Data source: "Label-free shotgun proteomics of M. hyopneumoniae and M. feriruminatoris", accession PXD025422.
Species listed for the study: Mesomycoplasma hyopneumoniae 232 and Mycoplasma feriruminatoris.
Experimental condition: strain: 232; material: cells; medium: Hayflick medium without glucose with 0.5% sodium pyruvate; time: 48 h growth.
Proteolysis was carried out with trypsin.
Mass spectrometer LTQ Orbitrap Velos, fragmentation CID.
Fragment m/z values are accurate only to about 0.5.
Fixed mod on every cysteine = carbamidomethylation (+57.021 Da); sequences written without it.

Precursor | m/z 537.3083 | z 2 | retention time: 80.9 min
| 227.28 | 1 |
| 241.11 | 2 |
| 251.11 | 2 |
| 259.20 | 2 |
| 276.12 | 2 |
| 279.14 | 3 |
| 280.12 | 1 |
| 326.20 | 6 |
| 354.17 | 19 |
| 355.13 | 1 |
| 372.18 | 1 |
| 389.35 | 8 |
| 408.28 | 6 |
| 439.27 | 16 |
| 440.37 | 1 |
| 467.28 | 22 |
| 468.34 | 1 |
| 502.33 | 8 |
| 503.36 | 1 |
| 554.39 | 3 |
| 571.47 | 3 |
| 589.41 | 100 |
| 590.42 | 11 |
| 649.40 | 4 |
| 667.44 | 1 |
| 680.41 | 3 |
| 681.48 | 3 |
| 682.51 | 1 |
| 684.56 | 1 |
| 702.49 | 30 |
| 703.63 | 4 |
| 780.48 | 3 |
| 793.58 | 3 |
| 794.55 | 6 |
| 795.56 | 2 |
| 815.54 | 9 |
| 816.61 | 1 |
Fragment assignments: 389.35: y3, 502.33: y4, 589.41: y5, 702.49: y6, 815.54: y7, 408.28: y7(2+), 571.47: y5-H2O, 241.11: b2-H2O, 354.17: b3-H2O, 467.28: b4-H2O, 554.39: b5-H2O, 667.44: b6-H2O, 780.48: b7-H2O, 355.13: b3-H2O M+1, 468.34: b4-H2O M+1, 503.36: y4 M+1, 590.42: y5 M+1, 703.63: y6 M+1, 816.61: y7 M+1
Ranked matches:
  EEIISLLEK, probability 0.99
Modifications: none
Chemical formula: C48H84N10O17
Precursor mass error: +0.4 ppm
Share of listed intensity explained: 80%
Protein's organism: Mesomycoplasma hyopneumoniae
Measured neutral mass: 1072.602 Da
Residues the ladder does not order: L7-K9